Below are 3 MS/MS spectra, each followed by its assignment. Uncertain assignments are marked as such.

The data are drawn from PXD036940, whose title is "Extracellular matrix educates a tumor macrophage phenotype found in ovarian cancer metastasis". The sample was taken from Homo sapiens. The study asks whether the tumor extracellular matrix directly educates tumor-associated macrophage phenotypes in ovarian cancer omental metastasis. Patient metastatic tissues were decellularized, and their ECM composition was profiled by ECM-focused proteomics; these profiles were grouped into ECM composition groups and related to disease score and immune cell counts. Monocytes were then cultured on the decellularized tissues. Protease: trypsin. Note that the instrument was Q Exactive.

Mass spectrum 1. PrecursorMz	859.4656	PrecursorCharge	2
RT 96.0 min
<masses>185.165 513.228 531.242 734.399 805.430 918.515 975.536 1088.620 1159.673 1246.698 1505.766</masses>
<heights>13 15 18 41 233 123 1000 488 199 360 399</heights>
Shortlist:
#1 LVDGSSALGLANFNAIR [0.99]
Annotated peaks: 734.399 is y6, 805.430 is y7, 918.515 is y8, 975.536 is y9, 1088.620 is y10, 1159.673 is y11, 1246.698 is y12, 1505.766 is y15, 185.165 is a2

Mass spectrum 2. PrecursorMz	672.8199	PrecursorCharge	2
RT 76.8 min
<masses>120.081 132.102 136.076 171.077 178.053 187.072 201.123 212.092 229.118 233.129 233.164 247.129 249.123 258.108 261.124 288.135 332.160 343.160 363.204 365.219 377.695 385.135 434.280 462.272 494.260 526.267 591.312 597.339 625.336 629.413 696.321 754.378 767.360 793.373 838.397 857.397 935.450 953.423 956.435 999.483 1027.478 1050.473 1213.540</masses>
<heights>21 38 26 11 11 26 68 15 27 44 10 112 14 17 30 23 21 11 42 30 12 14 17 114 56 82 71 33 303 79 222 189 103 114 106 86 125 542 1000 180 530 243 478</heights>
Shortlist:
#1 YPPPAVESDAADI [0.95]
Annotated peaks: 132.102 is y1, 247.129 is y2, 261.124 is b2, 526.267 is b5, 625.336 is b6, 754.378 is b7, 956.435 is b9, 1027.478 is b10, 1213.540 is b12, 229.118 is y2-H2O, 233.129 is a2, 597.339 is a6, 999.483 is a10, 187.072 is internal-DA, 258.108 is internal-DAA, 363.204 is internal-PPPA, 365.219 is internal-PPAV, 462.272 is internal-PPPAV, 494.260 is internal-PPAVE, 591.312 is internal-PPPAVE, 136.076 is immonium Y

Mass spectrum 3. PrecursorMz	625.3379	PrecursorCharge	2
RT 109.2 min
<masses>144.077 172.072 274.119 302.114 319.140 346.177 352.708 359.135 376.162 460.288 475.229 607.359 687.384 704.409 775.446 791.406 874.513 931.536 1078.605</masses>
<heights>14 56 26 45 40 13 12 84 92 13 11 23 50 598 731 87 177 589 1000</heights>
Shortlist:
#1 (carb)-QFGVAPFTIAR [0.65]
Annotated peaks: 460.288 is y4, 607.359 is y5, 704.409 is y6, 352.708 is y6++, 775.446 is y7, 874.513 is y8, 931.536 is y9, 1078.605 is y10, 172.072 is b1, 319.140 is b2, 376.162 is b3, 475.229 is b4, 687.384 is y6-NH3, 302.114 is b2-NH3, 359.135 is b3-NH3, 144.077 is a1, 346.177 is internal-PFT